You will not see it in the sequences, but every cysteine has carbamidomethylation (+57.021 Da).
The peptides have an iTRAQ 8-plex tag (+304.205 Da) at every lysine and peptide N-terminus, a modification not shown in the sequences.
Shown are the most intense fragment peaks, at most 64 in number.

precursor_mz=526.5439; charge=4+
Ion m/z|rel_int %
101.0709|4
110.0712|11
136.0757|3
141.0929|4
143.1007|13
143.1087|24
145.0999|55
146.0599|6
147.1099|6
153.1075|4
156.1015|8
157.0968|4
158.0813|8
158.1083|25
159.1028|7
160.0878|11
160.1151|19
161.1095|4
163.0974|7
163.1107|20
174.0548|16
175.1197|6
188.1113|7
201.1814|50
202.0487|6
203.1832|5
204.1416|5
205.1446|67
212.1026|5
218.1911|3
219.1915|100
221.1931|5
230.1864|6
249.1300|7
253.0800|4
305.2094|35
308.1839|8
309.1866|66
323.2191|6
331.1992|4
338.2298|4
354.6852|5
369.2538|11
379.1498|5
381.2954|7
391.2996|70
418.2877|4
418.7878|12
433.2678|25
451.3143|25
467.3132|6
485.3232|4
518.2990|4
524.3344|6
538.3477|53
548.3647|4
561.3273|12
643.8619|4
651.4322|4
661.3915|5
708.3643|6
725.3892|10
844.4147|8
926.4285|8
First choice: none found
Measured neutral mass: 2102.146 Da

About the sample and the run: The sample was obtained from Penaeus vannamei. Sample conditions: material: hepatopancreas; treatment: white spot syndrome virus infection; time: 12 h post infection. Peptides were generated by digestion with trypsin. Instrument of acquisition: Q Exactive HF.